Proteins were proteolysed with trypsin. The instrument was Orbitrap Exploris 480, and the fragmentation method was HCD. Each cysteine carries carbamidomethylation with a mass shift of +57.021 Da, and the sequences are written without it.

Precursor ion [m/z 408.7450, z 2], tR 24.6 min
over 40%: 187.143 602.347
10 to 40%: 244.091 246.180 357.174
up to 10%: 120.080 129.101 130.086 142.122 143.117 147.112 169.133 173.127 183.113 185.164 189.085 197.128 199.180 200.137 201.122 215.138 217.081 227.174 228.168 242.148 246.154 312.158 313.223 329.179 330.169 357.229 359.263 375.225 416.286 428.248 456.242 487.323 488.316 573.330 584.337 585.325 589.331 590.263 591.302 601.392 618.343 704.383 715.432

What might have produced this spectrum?
TIDAGLVK (0.99)

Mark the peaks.
129.101 → y(1)-H2O
130.086 → y(1)-NH3
147.112 → y(1)
187.143 → a(2)
197.128 → b(2)-H2O
215.138 → b(2)
228.168 → y(2)-H2O
242.148 → int(AGL)
244.091 → int(DAG)
246.180 → y(2)
312.158 → b(3)-H2O
330.169 → b(3)
357.174 → int(IDAG)
359.263 → y(3)
416.286 → y(4)
487.323 → y(5)
584.337 → y(6)-H2O
585.325 → y(6)-NH3
602.347 → y(6)
715.432 → y(7)

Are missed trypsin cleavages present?
Count: 0.